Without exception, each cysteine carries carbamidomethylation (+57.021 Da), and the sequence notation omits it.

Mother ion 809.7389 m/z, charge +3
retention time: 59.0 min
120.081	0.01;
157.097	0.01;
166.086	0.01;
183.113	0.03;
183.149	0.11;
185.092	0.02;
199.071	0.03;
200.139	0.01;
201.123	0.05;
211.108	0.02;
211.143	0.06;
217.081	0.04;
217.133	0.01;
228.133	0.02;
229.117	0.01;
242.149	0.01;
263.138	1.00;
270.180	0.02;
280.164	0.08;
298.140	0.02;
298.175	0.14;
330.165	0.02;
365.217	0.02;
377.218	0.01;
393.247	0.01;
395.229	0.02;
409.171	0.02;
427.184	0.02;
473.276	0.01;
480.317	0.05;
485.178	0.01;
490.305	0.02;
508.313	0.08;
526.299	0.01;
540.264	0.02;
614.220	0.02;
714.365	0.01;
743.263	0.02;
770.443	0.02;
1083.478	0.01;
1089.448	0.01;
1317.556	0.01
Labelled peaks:
y1+ +F	166.086
y2+ +P	263.138
y4+ +PI	473.276
y7+ +PLS	770.443
b2+ +EV	229.117
b12+	1317.556
b2-H2O+	211.108
b3-H2O+	298.140
b4-H2O+	427.184
b5-H2O+	540.264
a2+	201.123
int(SP-CO)	157.097
int(LP-CO)	183.149
int(SP)	185.092
int(SE-H2O)	199.071
int(IN-CO)	200.139
int(LP)	211.143
int(SE)	217.081
int(IN)	228.133
int(LQ)	242.149
int(PLS-H2O)	280.164
int(PLS)	298.175
int(SEL)	330.165
int(PLSP)	395.229
int(PLSPI)	508.313
immonium F	120.081
Candidate: EVSELQEEGMNAINLPLSPIPF, probability 0.90
Modified residues: none | Elemental formula: C108H171N25O36S | Theoretical neutral mass: 2426.2039 Da | Explained intensity: 87% | Organism: Homo sapiens | Stretches of unproven order: E1-V2, S3-A12, I13-L15, P16-S18, P19-I20

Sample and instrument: Sample from Homo sapiens. Peptide fragmentation: HCD.